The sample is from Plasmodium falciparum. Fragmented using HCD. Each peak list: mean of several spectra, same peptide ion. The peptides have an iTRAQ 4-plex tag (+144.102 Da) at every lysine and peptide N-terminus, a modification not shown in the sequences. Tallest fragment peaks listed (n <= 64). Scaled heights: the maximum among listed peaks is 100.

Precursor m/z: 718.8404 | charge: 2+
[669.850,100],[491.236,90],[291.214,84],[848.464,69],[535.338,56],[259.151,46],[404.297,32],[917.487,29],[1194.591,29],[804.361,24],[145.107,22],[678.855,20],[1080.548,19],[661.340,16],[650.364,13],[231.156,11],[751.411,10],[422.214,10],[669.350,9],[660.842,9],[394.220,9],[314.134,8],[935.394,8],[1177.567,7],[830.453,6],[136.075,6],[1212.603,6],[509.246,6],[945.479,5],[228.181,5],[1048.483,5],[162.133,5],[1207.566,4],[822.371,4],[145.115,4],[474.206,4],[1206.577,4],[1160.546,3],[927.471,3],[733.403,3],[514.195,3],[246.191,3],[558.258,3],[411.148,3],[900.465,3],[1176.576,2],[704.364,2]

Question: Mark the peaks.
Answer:
- 291.214: y1 +K
- 404.297: y2 +I
- 535.338: y3 +M
- 650.364: y4 +D
- 751.411: y5 +T
- 848.464: y6 +P
- 259.151: b1 +N
- 422.214: b2 +Y
- 733.403: y5-H2O
- 830.453: y6-H2O
- 917.487: y7-H3PO4
- 1080.548: y8-H3PO4
- 491.236: b3-H3PO4
- 804.361: b6-H3PO4
- 935.394: b7-H3PO4
- 1048.483: b8-H3PO4
- 231.156: a1
- 394.220: a2
- 669.850: precursor-H3PO4++
- 314.134: internal-PTD
- 558.258: internal-PTDMI
- 136.075: imm Y
- 145.107: whole tag

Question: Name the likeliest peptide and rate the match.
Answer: {"NYS[Phospho]PTDMIK": "99%"}